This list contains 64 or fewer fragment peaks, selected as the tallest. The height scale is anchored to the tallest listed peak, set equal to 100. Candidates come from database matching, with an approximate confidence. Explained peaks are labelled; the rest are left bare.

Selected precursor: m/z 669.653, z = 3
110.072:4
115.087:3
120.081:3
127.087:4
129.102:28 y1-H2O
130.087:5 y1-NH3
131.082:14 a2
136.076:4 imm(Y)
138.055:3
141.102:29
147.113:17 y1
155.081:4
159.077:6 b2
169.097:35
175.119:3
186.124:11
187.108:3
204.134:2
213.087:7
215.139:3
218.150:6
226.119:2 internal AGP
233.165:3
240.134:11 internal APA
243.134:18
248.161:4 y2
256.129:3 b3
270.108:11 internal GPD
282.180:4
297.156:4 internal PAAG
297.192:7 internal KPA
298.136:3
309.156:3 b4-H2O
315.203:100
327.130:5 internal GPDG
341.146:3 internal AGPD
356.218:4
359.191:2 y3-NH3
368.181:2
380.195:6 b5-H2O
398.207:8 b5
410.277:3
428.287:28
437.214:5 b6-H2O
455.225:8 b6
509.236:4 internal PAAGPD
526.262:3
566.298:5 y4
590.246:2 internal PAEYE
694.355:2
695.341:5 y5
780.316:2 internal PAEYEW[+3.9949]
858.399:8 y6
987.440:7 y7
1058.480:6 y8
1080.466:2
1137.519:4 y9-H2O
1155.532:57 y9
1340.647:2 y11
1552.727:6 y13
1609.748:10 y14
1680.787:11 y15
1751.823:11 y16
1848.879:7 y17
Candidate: SAPAAGPDGKPAEYEW[+3.9949]QTK, 90%
Matched intensity: 51% | Backbone bonds with an ion: 14 of 18 | Observed mass: 2005.937 Da | Residues the ladder does not order: S1-A2, P7-D8, G9-K10, W16-Q17

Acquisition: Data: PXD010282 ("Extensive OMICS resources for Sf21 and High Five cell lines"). The study's record names Spodoptera frugiperda and Trichoplusia ni. Experimental condition: strain: Sf21; material: cells; extract: tryptic peptides, high pH reversed-phase prefractionated; method: MaxQuant Andromeda peak list, HCD FTMS. Digestion of the proteins employed trypsin. Multiply charged fragments may be listed at their singly charged m/z, since the data were charge-deconvoluted.